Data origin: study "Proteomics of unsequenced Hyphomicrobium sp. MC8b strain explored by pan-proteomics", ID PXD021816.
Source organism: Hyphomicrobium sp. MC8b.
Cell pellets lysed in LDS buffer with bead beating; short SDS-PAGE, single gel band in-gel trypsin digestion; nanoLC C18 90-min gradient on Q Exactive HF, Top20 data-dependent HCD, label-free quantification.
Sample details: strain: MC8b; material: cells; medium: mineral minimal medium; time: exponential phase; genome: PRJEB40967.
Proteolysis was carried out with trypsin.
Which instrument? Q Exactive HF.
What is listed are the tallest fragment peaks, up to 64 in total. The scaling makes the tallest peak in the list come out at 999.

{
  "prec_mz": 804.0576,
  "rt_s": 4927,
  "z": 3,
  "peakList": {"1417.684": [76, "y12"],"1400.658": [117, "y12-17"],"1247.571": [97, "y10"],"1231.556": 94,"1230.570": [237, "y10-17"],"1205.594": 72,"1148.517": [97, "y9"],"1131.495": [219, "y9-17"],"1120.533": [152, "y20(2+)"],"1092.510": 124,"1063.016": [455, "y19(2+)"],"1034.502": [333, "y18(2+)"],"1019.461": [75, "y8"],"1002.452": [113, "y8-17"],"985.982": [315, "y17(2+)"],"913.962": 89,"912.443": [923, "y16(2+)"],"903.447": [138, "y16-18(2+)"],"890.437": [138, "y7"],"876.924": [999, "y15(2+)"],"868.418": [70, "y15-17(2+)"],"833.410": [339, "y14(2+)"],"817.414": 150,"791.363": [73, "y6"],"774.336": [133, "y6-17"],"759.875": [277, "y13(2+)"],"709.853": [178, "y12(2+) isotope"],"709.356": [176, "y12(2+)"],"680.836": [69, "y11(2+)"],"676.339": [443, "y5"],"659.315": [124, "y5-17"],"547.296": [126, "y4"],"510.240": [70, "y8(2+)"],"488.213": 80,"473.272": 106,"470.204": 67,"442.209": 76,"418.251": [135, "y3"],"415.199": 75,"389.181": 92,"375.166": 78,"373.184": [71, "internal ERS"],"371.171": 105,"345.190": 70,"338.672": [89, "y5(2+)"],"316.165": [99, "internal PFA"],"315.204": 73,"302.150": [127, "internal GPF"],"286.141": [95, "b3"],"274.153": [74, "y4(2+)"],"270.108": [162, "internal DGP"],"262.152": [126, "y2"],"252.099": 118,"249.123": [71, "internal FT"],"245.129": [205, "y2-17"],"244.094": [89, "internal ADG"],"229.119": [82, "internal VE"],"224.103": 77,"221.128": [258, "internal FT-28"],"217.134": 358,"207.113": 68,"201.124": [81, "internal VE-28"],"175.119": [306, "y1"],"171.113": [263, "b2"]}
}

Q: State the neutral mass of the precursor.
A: 2409.151 Da [(m/z − 1.00728) × 3].

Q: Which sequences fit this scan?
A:
1. VADGPFASFTGIVEEVDEERSR (confidence 99%)